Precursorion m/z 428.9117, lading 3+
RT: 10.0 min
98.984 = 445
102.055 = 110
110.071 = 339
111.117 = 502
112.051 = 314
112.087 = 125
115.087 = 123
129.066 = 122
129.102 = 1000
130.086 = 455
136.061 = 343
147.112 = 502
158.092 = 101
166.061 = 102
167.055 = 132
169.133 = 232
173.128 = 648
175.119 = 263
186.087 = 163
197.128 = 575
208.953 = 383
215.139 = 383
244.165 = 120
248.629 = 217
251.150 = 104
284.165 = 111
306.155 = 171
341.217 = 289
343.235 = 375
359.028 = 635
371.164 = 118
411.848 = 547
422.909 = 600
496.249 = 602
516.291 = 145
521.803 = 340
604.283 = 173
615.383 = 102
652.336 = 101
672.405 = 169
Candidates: {"EIDRVGGSKPVK": "90%"}
Chemical formula: C55H97N17O18 | Calculated mass: 1283.7197 Da | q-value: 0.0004 | Source protein: Transcriptional regulatory protein FlbD (flbD, P17899) | Position in protein: 240-251 | Observed mass: 1283.713 Da | Stretches of unproven order: E1-I2, D3-V5, G7-K9, P10-V11
What each peak is: 102.055 is a1, 112.087 is immonium R-NH3, 129.102 is y1-H2O, 130.086 is y1-NH3, 147.112 is y1, 215.139 is a2, 248.629 is b4-H2O++, 343.235 is y3, 422.909 is precursor-H2O+++, 496.249 is b4-H2O, 521.803 is y10++, 615.383 is y6, 652.336 is b6-H2O, 672.405 is y7

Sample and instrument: The specimen is from Caulobacter vibrioides NA1000. Sample details: strain: NA1000; material: cells; genotype: wild type; time: exponential phase; medium: PYE; extract: SCX fraction, IMAC phosphopeptide enrichment. Digestion of the proteins employed trypsin. The fragmentation method was HCD, and the measurements were made on Q Exactive.